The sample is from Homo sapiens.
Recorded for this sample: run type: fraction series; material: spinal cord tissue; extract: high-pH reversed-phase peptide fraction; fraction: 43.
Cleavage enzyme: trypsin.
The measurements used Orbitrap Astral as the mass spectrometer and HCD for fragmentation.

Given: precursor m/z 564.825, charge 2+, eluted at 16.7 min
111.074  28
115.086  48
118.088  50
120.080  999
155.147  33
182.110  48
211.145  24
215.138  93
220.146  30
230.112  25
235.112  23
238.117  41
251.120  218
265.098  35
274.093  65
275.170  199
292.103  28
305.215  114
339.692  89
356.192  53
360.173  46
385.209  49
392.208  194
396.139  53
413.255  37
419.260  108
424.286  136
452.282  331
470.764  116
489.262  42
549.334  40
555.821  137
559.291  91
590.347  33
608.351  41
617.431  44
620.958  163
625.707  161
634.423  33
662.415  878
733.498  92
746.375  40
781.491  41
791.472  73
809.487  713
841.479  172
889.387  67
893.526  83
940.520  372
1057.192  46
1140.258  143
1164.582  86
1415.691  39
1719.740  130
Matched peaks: 118.088 = y1 | 452.282 = b1 | 549.334 = b2 | 662.415 = b3 | 809.487 = b4 | 940.520 = b5 | 791.472 = b4-H2O | 424.286 = a1 | 634.423 = a3 | 781.491 = a4 | 555.821 = prec-H2O^2+ | 211.145 = int PL | 120.080 = F immonium | 305.215 = whole tag
Peptide call: [TMTpro]-FPLFMAV
Confidence in the match: near certain, 98%
Theoretical neutral mass: 1127.6374 Da | Share of listed intensity explained: 56% | Bonds covered: 6 of 6 | Organism: Homo sapiens | Observed mass: 1127.635 Da | Peptide ends: one end was not made by the enzyme | Order not fixed by the main ion series: none